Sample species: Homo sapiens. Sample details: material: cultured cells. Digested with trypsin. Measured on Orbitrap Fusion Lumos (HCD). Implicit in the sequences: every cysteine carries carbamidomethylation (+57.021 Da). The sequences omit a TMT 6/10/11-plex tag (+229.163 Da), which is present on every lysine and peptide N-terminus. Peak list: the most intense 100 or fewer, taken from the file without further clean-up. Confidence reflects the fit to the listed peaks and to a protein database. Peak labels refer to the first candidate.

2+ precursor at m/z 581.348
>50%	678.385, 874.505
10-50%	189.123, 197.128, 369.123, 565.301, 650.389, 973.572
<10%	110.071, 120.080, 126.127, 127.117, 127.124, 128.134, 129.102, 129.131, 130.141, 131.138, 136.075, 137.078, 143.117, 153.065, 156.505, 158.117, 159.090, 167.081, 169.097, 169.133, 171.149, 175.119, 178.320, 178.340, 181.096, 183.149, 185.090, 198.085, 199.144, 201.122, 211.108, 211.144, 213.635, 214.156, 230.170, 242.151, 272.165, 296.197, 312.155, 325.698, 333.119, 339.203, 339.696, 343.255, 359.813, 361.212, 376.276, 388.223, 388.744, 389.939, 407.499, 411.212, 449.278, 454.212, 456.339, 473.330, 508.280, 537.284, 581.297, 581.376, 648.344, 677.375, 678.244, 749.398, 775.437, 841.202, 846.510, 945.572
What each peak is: 189.12: y2 +VA | 361.21: b1 +M | 508.28: b2 +F | 565.30: b3 +G | 678.39: b4 +I | 775.44: b5 +P | 874.51: b6 +V | 973.57: b7 +V | 650.39: a4 | 846.51: a6 | 169.13: internal PV-CO | 171.15: internal VV-CO | 183.15: internal IP-CO | 197.13: internal PV | 199.14: internal VV | 211.14: internal IP | 296.20: internal PVV | 120.08: immonium F | 230.17: cleaved tag | 126.13: reporter ion | 127.12: reporter ion | 128.13: reporter ion | 129.13: reporter ion | 130.14: reporter ion | 131.14: reporter ion
Candidate: MFGIPVVVA
Chance of being right: 99%
Theoretical neutral mass: 1160.6830 Da
Bonds covered: 7 of 8
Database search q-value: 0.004
From protein: C-1-tetrahydrofolate synthase, cytoplasmic (MTHFD1, P11586)
Organism: Homo sapiens
Neutral mass: 1160.681 Da
Termini: one end was not made by the enzyme